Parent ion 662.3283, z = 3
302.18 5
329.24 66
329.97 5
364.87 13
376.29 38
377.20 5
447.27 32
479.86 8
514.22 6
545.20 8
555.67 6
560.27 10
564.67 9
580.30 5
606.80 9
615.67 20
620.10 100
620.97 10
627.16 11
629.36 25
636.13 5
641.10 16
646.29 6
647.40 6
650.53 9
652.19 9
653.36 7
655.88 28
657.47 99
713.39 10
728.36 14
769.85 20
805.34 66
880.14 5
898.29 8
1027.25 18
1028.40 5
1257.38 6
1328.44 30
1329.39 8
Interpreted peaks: y1 = 376.29, y2 = 447.27, y3 = 560.27, y4 = 657.47, y4++ = 329.24, y5 = 728.36, y5++ = 364.87, y7++ = 479.86, b6 = 898.29, b7 = 1027.25, b7++ = 514.22, b8++ = 564.67, b9 = 1257.38, b9++ = 629.36, b10 = 1328.44, b11++ = 713.39, b12++ = 769.85, b13++ = 805.34, b3-H3PO4 = 545.20, b6-H2O = 880.14, b8-H2O++ = 555.67, b9-H2O++ = 620.10, b10-H3PO4++ = 615.67, b10-H2O++ = 655.88, y1 iso1 = 377.20, b7 iso1 = 1028.40, b10 iso1 = 1329.39
Likeliest peptide: (tmt)-DMS(ph)PSAETEAPLAK(tmt)
How sure: 95%
Other possibilities: (tmt)-DMSPS(ph)AETEAPLAK(tmt), 5%
Mods: a TMT 6/10/11-plex tag on the N-terminus, phosphorylation on S3 and a TMT 6/10/11-plex tag on K14
Bonds covered: 8 of 13
Observed mass: 1983.963 Da

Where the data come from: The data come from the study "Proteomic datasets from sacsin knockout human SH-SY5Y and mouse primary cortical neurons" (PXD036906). Sample source (organism): Mus musculus. Proteins were cut into peptides with trypsin. Fragmentation type: CID. Fragment tolerance: 0.5 m/z.